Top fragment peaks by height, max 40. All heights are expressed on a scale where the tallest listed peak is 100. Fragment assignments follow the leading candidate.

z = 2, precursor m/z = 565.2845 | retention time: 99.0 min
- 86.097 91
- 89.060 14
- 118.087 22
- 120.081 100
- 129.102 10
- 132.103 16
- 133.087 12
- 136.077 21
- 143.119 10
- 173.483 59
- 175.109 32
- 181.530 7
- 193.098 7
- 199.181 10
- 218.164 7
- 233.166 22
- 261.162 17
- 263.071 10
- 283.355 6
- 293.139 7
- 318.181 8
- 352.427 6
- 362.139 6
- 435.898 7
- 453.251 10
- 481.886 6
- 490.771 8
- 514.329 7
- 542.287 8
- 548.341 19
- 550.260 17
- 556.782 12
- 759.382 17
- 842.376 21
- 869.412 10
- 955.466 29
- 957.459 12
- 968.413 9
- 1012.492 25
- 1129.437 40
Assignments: 118.087 is y1, 175.109 is y2, 550.260 is y5, 869.412 is y8, 261.162 is b2, 318.181 is b3, 842.376 is b7, 955.466 is b8, 1012.492 is b9, 233.166 is a2, 556.782 is precursor-NH3(2+), 263.071 is int. DM(ox), 362.139 is int. VDM(ox), 86.097 is immonium L/I, 120.081 is immonium F, 136.077 is immonium Y
Potential peptides: {"FLGYVDM(ox)LGV": "secure, 99%"}
Molecular formula: C53H80N10O15S
Calculated mass: 1128.5525 Da
Precursor mass error: +1.7 ppm
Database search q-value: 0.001
Source protein: Proteasome subunit beta type-4 (PSMB4, P28070)
Position in protein: 166-175
Protein's organism: Homo sapiens
Observed mass: 1128.554 Da
Residues the ladder does not order: F1-L2, Y4-V5, D6-M7

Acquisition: Organism of origin: Homo sapiens. These peptides were analyzed without prior protease digestion. Analysis was carried out on Orbitrap Fusion.